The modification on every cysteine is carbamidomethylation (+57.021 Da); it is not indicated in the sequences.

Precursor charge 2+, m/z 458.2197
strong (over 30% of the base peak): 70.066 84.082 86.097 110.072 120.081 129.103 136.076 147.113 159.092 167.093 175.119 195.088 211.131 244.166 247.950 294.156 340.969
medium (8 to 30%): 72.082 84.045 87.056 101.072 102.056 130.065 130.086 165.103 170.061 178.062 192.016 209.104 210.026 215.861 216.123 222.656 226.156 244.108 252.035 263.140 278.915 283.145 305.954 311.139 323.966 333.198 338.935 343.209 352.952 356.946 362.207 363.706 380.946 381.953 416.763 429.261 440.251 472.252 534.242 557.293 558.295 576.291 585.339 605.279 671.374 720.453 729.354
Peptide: WGAEEPAR
Conf.: 90%
Lower-ranked matches: none found
Mods: none; Molecular formula: C40H58N12O13; Error: +0.2 ppm; Backbone bonds with an ion: 5 of 7; Protein match: Uncharacterized protein (Esi_0006_0120, D8LQH9); Neutral mass: 914.425 Da
Labelled peaks:
70.066 → immonium P
84.045 → immonium E-18
102.056 → immonium E
159.092 → immonium W
175.119 → y1
244.108 → b2
343.209 → y3
472.252 → y4
729.354 → y7

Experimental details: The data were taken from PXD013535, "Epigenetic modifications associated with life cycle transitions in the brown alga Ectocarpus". This sample is of Ectocarpus siliculosus origin. Conditions of this sample: strain: Ec32; material: histones from isolated nuclei; extract: acid-extracted histones, SDS-PAGE gel band, protease digest. Digestion was done with trypsin. Acquisition: HCD on Q Exactive HF-X.